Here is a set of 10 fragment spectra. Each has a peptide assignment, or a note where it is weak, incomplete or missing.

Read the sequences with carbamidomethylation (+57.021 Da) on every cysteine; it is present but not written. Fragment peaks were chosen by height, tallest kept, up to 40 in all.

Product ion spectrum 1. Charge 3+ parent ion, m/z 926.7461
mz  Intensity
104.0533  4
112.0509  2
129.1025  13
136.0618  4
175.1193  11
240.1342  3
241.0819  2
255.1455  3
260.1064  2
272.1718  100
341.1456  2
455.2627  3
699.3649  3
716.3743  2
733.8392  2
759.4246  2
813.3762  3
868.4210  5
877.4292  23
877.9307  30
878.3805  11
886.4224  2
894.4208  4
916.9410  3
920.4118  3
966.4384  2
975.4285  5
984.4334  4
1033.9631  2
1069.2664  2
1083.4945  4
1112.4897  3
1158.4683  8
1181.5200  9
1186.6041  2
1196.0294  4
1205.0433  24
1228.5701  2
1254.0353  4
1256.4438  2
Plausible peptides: none found

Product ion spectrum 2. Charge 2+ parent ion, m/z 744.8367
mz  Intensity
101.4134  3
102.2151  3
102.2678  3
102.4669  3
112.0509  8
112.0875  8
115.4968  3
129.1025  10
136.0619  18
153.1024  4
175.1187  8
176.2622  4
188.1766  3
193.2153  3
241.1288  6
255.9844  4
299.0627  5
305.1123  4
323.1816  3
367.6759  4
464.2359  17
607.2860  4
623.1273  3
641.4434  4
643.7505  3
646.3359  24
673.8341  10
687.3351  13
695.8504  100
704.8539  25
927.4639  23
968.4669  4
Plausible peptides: unassigned

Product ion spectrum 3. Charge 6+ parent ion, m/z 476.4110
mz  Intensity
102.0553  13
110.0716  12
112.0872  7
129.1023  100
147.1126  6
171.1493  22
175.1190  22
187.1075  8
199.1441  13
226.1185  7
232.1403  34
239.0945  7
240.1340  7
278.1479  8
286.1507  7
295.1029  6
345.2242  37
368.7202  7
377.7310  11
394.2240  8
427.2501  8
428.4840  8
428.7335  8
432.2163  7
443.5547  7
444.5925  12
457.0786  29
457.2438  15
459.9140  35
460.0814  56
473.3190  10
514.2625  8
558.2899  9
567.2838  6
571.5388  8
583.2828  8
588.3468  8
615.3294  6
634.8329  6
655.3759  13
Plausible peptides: unassigned

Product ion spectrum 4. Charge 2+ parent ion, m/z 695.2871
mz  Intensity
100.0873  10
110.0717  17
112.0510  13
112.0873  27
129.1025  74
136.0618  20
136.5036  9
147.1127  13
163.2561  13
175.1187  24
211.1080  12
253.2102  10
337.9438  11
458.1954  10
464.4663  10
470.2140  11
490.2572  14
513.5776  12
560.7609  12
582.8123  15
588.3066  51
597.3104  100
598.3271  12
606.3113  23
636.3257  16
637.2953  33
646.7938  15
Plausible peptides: unknown

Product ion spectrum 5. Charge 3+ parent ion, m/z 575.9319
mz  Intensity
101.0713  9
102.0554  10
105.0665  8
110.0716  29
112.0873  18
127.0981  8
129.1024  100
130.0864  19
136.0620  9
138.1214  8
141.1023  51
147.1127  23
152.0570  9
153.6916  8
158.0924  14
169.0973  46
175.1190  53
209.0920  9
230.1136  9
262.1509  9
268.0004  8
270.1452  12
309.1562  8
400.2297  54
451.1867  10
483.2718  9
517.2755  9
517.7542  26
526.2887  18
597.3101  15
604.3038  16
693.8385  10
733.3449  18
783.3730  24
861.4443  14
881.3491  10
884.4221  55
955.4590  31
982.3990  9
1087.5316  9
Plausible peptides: none found

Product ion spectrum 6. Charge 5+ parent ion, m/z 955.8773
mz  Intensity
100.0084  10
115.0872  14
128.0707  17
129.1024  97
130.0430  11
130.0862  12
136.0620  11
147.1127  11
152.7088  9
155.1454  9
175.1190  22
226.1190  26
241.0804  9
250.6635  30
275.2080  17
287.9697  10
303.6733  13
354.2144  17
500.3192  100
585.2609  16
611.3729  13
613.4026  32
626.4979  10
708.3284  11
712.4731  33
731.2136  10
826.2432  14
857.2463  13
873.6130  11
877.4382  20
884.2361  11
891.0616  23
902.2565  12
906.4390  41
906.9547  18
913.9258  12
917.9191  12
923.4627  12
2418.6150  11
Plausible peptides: not identified

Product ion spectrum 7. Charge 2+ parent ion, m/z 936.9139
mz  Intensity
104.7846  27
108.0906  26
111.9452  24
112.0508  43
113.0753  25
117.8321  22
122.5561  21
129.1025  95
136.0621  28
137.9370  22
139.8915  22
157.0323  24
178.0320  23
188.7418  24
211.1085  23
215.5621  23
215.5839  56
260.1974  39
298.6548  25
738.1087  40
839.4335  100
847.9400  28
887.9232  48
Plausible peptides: unidentified

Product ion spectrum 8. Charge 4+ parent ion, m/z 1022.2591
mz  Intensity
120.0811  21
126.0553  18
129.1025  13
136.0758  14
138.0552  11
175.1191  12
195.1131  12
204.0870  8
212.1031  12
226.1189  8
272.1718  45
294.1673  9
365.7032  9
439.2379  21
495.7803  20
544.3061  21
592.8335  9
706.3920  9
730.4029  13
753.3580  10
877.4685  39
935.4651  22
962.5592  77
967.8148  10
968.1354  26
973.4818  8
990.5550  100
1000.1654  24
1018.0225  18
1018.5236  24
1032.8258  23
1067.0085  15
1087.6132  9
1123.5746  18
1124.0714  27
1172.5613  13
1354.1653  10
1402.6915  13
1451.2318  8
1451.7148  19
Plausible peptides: not identified

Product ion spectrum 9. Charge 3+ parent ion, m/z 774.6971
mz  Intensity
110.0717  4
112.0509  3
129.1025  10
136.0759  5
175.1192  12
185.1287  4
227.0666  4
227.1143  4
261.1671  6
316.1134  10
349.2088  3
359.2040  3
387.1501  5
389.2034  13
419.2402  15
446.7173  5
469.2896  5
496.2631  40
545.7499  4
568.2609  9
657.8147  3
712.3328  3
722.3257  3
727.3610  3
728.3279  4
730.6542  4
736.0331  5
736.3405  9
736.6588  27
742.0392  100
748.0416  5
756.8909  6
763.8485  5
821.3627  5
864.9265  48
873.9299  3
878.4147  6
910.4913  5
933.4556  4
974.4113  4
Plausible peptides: not identified

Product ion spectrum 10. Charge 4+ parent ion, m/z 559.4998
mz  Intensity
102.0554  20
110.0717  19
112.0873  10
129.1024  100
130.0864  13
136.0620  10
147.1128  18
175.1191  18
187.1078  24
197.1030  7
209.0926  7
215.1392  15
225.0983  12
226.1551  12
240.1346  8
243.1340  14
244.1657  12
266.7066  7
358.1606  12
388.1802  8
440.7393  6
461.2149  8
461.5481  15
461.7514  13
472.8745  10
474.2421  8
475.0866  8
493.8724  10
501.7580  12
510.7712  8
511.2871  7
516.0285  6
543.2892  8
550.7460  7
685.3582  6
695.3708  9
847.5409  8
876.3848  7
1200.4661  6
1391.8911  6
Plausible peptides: none found

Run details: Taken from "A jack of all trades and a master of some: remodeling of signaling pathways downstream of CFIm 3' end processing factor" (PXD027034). The sample analysed here came from Homo sapiens. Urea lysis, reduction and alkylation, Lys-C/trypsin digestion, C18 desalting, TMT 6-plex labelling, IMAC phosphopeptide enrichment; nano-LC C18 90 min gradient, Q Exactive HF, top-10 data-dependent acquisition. Mass spectrometer: Q Exactive HF.